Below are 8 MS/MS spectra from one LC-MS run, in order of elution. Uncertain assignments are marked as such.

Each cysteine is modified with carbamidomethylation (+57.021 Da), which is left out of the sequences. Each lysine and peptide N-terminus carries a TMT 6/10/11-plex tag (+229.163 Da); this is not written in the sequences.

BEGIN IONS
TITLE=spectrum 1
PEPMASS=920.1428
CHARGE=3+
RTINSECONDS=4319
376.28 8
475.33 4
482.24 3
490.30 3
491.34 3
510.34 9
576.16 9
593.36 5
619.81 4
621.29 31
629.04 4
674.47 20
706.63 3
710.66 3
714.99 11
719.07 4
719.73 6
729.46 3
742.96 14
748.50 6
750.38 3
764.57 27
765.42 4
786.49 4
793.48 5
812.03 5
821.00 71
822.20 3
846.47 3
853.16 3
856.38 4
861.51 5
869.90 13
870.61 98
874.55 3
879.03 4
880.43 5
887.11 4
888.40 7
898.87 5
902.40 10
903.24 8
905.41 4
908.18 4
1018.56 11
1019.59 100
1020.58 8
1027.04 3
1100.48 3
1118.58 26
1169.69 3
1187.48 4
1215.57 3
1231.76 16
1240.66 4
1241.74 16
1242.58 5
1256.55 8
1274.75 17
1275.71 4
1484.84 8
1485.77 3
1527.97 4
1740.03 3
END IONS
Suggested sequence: N[+0.9840]DHLTSTTSSPGVIVPESSENK (confidence 0.90)
PTMs: deamidation on N1 | Elemental formula: C111[13C]8H194N28[15N]2O44 | Calculated monoisotopic mass: 2757.4074 Da | Mass error: -0.3 ppm | Bonds covered: 10 of 21 | Protein: Geminin (GMNN, O75496) | Residues the ladder does not order: N1-T8, P11-G12, P16-S18, S19-E20
Explained peaks: 376.28 [y1] | 490.30 [y2] | 510.34 [y7 2+] | 714.99 [b12 2+] | 742.96 [y12 2+] | 764.57 [b13 2+] | 786.49 [y13 2+] | 812.03 [b14-H2O 2+] | 821.00 [b14 2+] | 861.51 [b15-H2O 2+] | 870.61 [b15 2+] | 905.41 [y6-NH3] | 1019.59 [y7] | 1020.58 [y7 isotope] | 1027.04 [b18 2+] | 1100.48 [b8] | 1118.58 [y8] | 1169.69 [b9-H2O] | 1187.48 [b9] | 1231.76 [y9] | 1256.55 [b10-H2O] | 1274.75 [b10] | 1275.71 [b10 isotope] | 1484.84 [y12] | 1485.77 [y12 isotope] | 1740.03 [b15]

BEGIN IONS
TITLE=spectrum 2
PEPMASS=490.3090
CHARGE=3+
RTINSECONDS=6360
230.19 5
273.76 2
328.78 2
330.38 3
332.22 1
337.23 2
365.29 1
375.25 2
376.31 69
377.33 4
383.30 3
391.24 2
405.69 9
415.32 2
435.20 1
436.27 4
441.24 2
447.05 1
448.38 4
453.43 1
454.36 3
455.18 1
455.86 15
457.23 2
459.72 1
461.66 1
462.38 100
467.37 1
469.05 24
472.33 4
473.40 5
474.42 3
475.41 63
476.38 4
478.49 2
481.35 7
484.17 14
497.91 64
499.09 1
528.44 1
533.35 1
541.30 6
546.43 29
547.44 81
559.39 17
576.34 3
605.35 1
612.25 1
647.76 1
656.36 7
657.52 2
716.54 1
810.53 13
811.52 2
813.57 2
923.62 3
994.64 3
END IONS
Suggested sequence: Q[+0.9840]SLPPGLAVK (confidence 0.95)
PTMs: deamidation on Q1 | Elemental formula: C62[13C]8H119N13[15N]2O18 | Calculated monoisotopic mass: 1467.9067 Da | Mass error: -1.0 ppm | Bonds covered: 7 of 9 | Protein: Large ribosomal subunit protein eL38 (RPL38, P63173) | Residues the ladder does not order: Q1-L3
Explained peaks: 273.76 [y3 2+] | 330.38 [y4 2+] | 376.31 [y1] | 405.69 [b6 2+] | 455.86 [y7 2+] | 462.38 [b7 2+] | 475.41 [y2] | 476.38 [y2 isotope] | 497.91 [b8 2+] | 541.30 [b3-H2O] | 546.43 [y3] | 547.44 [b9 2+] | 559.39 [b3] | 656.36 [b4] | 657.52 [b4 isotope] | 716.54 [y5] | 810.53 [b6] | 811.52 [b6 isotope] | 813.57 [y6] | 923.62 [b7] | 994.64 [b8]

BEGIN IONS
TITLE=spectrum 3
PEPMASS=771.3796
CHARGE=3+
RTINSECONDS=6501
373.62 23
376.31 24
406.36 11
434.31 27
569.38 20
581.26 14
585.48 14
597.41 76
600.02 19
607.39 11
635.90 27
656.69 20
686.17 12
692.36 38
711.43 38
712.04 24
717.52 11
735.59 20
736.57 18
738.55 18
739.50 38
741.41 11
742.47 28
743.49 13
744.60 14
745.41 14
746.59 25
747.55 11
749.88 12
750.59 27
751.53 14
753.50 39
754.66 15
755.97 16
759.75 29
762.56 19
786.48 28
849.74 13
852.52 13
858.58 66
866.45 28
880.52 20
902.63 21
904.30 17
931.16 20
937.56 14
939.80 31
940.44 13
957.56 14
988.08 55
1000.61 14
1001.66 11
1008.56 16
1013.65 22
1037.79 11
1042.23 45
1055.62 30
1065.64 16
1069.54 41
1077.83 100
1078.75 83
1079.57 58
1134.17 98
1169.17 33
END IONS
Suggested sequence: GFYPWGQYNR[+28.0313]GGYGNYR (confidence 0.85)
PTMs: dimethylation on R10 | Elemental formula: C106[13C]4H147N28[15N]O27 | Calculated monoisotopic mass: 2311.1126 Da | Mass error: +1.9 ppm | Bonds covered: 11 of 16 | Protein: Thyroid hormone receptor-associated protein 3 (THRAP3, Q9Y2W1) | Residues the ladder does not order: P4-W5, Y8-R10, G11-Y13
Explained peaks: 406.36 [a2] | 434.31 [b2 or y3-H2O] | 569.38 [a3] | 597.41 [b3] | 711.43 [y6-H2O] | 786.48 [y7] | 858.58 [y14 2+] | 880.52 [b5] | 902.63 [b13 2+] | 931.16 [b14 2+] | 937.56 [b6] | 939.80 [y15 2+] | 988.08 [b15 2+] | 1013.65 [y16 2+] | 1065.64 [b7] | 1069.54 [b16 2+]

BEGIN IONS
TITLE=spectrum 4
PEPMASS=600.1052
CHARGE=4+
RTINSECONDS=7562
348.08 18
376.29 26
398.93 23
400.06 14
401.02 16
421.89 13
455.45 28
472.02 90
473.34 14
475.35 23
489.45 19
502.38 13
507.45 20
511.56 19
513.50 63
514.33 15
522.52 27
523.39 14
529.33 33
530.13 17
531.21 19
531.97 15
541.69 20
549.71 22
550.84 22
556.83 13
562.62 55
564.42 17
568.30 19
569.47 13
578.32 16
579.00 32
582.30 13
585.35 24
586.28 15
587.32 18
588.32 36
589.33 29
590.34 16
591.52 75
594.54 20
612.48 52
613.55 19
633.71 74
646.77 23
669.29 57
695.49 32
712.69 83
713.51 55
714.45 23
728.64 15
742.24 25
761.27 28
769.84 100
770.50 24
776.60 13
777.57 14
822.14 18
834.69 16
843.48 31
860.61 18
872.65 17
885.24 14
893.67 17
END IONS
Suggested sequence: VALVTFNSAAHN[+0.9840]KPSLIR (confidence 0.95)
PTMs: deamidation on N12 | Elemental formula: C103[13C]8H183N27[15N]2O29 | Calculated monoisotopic mass: 2396.3946 Da | Mass error: -1.2 ppm | Bonds covered: 9 of 17 | Protein: Cullin-associated NEDD8-dissociated protein 1 (CAND1, Q86VP6) | Residues the ladder does not order: V1-V4, A10-H11, P14-R18
Explained peaks: 472.02 [y6 2+] | 513.50 [b3 or y12 3+] | 529.33 [y7 2+] | 562.62 [y13 3+] | 585.35 [y5] | 612.48 [b4] | 613.55 [b4 isotope] | 633.71 [y9 2+] | 669.29 [y10 2+] | 695.49 [b5-H2O] | 712.69 [y11 2+] | 728.64 [b12 2+] | 769.84 [y12 2+] | 860.61 [b6] | 893.67 [y14 2+]

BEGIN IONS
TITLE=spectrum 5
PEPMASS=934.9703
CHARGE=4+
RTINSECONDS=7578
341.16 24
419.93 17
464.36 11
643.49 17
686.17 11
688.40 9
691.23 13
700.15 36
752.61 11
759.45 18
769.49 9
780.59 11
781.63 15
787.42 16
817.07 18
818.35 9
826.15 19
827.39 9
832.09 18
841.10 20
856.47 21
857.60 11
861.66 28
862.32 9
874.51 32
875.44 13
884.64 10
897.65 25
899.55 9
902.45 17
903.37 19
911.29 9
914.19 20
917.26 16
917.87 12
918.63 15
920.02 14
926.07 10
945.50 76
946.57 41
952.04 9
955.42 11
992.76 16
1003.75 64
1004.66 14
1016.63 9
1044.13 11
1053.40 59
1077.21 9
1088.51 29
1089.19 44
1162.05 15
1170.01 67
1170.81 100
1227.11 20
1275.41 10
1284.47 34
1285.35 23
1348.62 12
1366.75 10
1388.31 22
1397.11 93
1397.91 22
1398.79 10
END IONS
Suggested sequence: SN[-17.0265]GTNTSAPQDIYAVNGIAFHPVHGTLATVGSDGR (confidence 0.35) / SNGTN[-17.0265]TSAPQDIYAVNGIAFHPVHGTLATVGSDGR (confidence 0.35)
Positional isomers that this scan does not fully resolve.
Explained peaks (best match): 691.23 [y7] | 700.15 [b12 2+] | 752.61 [y15 2+] | 769.49 [b6-H2O] | 780.59 [y23 3+] | 787.42 [b6] | 818.35 [y24 3+] | 826.15 [y16 2+] | 856.47 [b7-H2O] | 857.60 [b7-H2O isotope] | 861.66 [y17 2+] | 874.51 [b7] | 899.55 [y26 3+] | 902.45 [b24 3+] | 945.50 [b8] | 952.04 [b17 2+] | 992.76 [b27 3+] | 1003.75 [y20 2+] | 1016.63 [y11-NH3 or b28 3+] | 1044.13 [b19 2+ or y21-H2O 2+] | 1053.40 [y21 2+] | 1088.51 [y22 2+] | 1170.01 [y23 2+] | 1227.11 [y24 2+] | 1275.41 [b23-H2O 2+ or y25-H2O 2+] | 1284.47 [y25 2+ or b23 2+] | 1348.62 [y26 2+] | 1366.75 [y14] | 1397.11 [y27 2+]

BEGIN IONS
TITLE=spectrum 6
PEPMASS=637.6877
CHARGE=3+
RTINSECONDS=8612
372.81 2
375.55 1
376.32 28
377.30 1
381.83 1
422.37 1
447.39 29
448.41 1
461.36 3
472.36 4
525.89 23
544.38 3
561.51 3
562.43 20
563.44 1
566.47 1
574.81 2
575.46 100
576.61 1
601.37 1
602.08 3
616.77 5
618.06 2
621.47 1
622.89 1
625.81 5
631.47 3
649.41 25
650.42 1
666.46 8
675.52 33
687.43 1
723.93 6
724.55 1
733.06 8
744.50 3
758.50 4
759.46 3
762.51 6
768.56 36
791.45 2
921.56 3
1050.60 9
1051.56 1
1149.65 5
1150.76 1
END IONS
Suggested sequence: Q[+0.9840]ISQAYEVLSDAK (confidence 0.85) / QISQ[+0.9840]AYEVLSDAK (confidence 0.10)
Positional isomers that this scan does not fully resolve.
PTMs: deamidation on Q1 | Elemental formula: C79[13C]8H141N17[15N]2O28 | Calculated monoisotopic mass: 1910.0403 Da | Mass error: +0.5 ppm | Bonds covered: 9 of 12 | Protein: DnaJ homolog subfamily A member 1 (DNAJA1, P31689) | Residues the ladder does not order: Q1-I2, S3-A5
Explained peaks (best match): 376.32 [y1] | 377.30 [y1 isotope] | 447.39 [y2] | 448.41 [y2 isotope] | 461.36 [b6 2+] | 472.36 [b2] | 525.89 [b7 2+] | 544.38 [y3-H2O] | 562.43 [y3] | 563.44 [y3 isotope] | 575.46 [b8 2+] | 631.47 [y4-H2O] | 649.41 [y4] | 650.42 [y4 isotope] | 666.46 [b10-H2O 2+] | 675.52 [b10 2+] | 723.93 [b11-H2O 2+] | 733.06 [b11 2+] | 744.50 [y5-H2O] | 758.50 [b5] | 762.51 [y5] | 768.56 [b12 2+] | 921.56 [b6] | 1050.60 [b7] | 1051.56 [b7 isotope] | 1149.65 [b8] | 1150.76 [b8 isotope]

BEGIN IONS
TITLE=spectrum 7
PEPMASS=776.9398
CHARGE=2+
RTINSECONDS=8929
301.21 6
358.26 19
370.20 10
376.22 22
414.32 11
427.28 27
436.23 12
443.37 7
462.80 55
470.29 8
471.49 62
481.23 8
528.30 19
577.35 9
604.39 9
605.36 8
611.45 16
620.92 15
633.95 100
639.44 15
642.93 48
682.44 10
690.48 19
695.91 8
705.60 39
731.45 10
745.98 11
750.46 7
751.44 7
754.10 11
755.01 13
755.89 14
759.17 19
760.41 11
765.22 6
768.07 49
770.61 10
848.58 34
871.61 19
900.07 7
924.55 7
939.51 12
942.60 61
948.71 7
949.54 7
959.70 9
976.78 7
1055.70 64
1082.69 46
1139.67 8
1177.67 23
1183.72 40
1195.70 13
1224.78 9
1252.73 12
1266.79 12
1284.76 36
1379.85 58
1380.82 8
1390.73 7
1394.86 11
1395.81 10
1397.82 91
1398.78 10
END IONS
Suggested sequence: QLPAMTALQTLH (confidence 0.99)
PTMs: only the fixed ones | Elemental formula: C66[13C]4H118N17[15N]O19S | Calculated monoisotopic mass: 1551.8646 Da | Mass error: +0.3 ppm | Bonds covered: 10 of 11 | Protein: Protein flightless-1 homolog (FLII, Q13045) | Residues the ladder does not order: P3-A4
Explained peaks: 358.26 [b1] | 370.20 [y3] | 443.37 [a2] | 471.49 [b2] | 481.23 [y4-NH3] | 611.45 [y5] | 639.44 [b4] | 682.44 [y6] | 768.07 [prec-H2O 2+] | 770.61 [b5] | 871.61 [b6] | 924.55 [b7-H2O] | 942.60 [b7] | 1055.70 [b8] | 1082.69 [y10] | 1177.67 [y11-H2O] | 1183.72 [b9] | 1195.70 [y11] | 1266.79 [b10-H2O] | 1284.76 [b10] | 1379.85 [b11-H2O] | 1397.82 [b11] | 1398.78 [b11 isotope]

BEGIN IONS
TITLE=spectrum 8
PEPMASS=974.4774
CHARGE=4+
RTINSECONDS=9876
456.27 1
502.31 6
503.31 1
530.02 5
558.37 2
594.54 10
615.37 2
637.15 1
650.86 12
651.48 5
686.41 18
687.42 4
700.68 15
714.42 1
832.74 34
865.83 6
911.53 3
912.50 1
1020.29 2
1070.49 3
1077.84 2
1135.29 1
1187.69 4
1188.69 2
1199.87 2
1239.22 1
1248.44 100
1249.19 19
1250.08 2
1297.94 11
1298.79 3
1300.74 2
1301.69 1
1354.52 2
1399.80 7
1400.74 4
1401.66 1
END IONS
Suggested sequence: DGGVQPQFEIVPEDDPQNAIVSSSADACHAELLR picked at isotope +1 (confidence 0.85)
PTMs: only the fixed ones | Elemental formula: C163[13C]4H262N45[15N]O59S | Calculated monoisotopic mass: 3892.8741 Da | Bonds covered: 8 of 33 | Protein: Transforming growth factor beta regulator 1 (TBRG1, Q3YBR2) | Residues the ladder does not order: D1-V4, P6-Q7, P12-D15, P16-R34
Explained peaks: 530.02 [b8 2+] | 558.37 [b4] | 594.54 [b9 2+] | 650.86 [b10 2+] | 686.41 [b5] | 687.42 [b5 isotope] | 700.68 [b11 2+] | 832.74 [y23 3+] | 911.53 [b7] | 912.50 [b7 isotope] | 1020.29 [y19 2+] | 1070.49 [y29 3+] | 1187.69 [b9] | 1188.69 [b9 isotope] | 1248.44 [y23 2+] | 1297.94 [y24 2+] | 1300.74 [b10] | 1301.69 [b10 isotope] | 1399.80 [b11] | 1400.74 [b11 isotope]

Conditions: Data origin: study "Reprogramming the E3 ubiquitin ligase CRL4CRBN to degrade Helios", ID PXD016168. The sample under study is from Homo sapiens. Conditions of this sample: run type: fraction series; strain: Jurkat; material: cells; health: T-cell acute lymphoblastic leukemia cell line; time: 4 hours; tmt channels: vehicle (DMSO) x3, ALV1 1 µM, ALV2 1 µM; fraction: 22. Proteolysis: trypsin. Instrument and fragmentation method: Orbitrap Fusion Lumos, CID. The fragment scans are low resolution (about ±0.5 m/z).